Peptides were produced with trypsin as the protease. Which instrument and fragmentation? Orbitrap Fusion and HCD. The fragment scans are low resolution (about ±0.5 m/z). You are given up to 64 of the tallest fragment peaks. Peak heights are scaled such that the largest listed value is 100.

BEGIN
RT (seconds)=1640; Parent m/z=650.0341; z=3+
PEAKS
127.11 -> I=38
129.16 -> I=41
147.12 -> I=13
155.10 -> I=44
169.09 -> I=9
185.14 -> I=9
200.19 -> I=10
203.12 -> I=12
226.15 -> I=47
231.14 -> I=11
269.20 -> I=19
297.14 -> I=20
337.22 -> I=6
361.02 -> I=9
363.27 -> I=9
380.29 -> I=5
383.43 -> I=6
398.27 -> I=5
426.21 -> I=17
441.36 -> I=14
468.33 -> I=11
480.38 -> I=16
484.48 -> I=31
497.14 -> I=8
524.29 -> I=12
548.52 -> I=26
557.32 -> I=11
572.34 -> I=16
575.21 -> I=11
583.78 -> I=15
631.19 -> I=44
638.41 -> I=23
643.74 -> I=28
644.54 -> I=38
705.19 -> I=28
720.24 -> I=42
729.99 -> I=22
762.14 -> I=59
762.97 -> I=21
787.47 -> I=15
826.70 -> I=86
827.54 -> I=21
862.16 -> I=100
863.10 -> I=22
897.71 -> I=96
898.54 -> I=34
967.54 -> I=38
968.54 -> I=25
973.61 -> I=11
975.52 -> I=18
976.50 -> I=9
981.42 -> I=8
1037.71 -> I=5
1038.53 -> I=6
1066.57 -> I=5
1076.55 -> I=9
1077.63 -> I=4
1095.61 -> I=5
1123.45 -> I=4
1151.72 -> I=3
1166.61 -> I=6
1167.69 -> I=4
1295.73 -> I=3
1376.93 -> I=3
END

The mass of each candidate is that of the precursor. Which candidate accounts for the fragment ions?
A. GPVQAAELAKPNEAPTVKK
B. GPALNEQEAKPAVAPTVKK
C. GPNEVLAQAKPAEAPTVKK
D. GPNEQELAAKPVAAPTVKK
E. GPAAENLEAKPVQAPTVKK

E, peptide GPAAENLEAKPVQAPTVKK. Matching b and y ions: 9 for A, 10 for B, 10 for C, 10 for D and 22 for E.

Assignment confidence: 0.99
What each peak is: a_2 127.11 | y_1-18 129.16 | y_1 147.12 | b_2 155.10 | b_3 226.15 | a_4 269.20 | b_4 297.14 | a_5 398.27 | b_5 426.21 | y_9^2 484.48 | y_10^2 548.52 | y_5 572.34 | y_11^2 583.78 | y_18^3 631.19 | y_13^2 705.19 | y_14^2 762.14 | y_15^2 826.70 | y_16^2 862.16 | y_17^2 897.71 | y_9 967.54 | y_9 iso1 968.54 | b_10 981.42 | y_10 1095.61 | y_11 1166.61 | y_11 iso1 1167.69 | y_12 1295.73 | b_14 1376.93